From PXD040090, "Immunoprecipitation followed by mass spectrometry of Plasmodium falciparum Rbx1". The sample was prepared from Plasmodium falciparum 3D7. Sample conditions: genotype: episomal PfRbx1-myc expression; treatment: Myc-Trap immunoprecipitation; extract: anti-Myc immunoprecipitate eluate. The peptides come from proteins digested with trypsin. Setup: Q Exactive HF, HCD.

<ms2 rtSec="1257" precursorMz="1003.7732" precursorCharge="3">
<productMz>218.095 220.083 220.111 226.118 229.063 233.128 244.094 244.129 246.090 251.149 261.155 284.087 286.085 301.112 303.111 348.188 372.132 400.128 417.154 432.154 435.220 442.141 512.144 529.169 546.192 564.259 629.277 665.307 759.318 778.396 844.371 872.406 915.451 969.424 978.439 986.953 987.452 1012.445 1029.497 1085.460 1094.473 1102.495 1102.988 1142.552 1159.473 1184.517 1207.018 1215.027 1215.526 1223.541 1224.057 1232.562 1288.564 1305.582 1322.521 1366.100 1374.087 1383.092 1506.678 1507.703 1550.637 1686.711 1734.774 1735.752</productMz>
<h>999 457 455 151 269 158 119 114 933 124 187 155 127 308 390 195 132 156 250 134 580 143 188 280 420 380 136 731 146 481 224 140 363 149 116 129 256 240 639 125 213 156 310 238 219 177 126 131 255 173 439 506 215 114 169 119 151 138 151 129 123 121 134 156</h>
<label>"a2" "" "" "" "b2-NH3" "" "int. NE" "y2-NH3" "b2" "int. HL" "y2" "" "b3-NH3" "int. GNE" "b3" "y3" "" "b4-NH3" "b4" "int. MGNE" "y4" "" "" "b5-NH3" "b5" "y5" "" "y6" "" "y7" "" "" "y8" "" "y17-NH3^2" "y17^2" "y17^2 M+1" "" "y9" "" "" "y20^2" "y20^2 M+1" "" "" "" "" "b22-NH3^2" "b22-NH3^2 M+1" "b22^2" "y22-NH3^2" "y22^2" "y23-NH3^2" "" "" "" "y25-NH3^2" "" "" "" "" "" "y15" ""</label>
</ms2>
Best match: NMGNEPYGSSHTNNSNYINHLTESSNK
Confidence: very high
Formula: C123H185N39O48S
Share of listed intensity explained: 68%
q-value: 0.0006
Source protein: Putative cell division cycle ATPase (PF07_0047, P46468)
Protein's organism: Plasmodium falciparum
Neutral mass: 3008.298 Da
Residues the ladder does not order: N1-M2, P6-Y7, G8-S10, H11-T12, N13-I18, N26-K27